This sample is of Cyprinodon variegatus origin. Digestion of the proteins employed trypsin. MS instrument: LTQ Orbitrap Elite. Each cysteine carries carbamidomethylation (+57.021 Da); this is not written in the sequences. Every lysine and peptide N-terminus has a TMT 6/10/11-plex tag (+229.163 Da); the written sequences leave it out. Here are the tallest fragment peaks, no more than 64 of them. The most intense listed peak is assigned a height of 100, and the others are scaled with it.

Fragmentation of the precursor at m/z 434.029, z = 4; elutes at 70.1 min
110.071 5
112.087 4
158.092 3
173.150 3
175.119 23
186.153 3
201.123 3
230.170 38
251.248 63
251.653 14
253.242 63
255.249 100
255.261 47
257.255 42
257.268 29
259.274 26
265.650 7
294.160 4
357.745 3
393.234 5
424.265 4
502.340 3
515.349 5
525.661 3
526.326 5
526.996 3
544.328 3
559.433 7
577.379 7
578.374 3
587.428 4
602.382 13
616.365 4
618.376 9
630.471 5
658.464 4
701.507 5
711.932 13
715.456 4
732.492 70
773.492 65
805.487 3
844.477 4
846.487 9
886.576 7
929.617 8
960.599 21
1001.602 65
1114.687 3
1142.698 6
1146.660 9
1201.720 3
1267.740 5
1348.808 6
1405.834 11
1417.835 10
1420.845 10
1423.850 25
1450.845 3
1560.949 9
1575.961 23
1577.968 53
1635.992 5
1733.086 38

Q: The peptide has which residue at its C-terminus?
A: That is arginine (R).

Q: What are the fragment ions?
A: y1 at 175.119; y4 at 732.492; y5²⁺ at 424.265; y6 at 960.599; y8 at 1146.660; b1 at 587.428; b2 at 658.464; b3 at 773.492; b4 at 886.576; b5 at 1001.602; b6 at 1114.687; b7 at 1201.720; y1-NH3 at 158.092; y2-NH3 at 515.349; y3-NH3 at 602.382; y4-H2O²⁺ at 357.745; a1 at 559.433; a2 at 630.471; p at 1733.086; immonium R-NH3 at 112.087; intact tag at 230.170

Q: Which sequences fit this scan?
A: KADIDLSKR [99%]

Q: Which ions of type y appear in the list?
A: y1, y4, y5, y6 and y8.

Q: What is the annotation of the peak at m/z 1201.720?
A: m/z 1201.720 represents b7, namely the first 7 residues (KADIDLS), charge 1+.

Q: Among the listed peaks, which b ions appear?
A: b1, b2, b3, b4, b5, b6 and b7.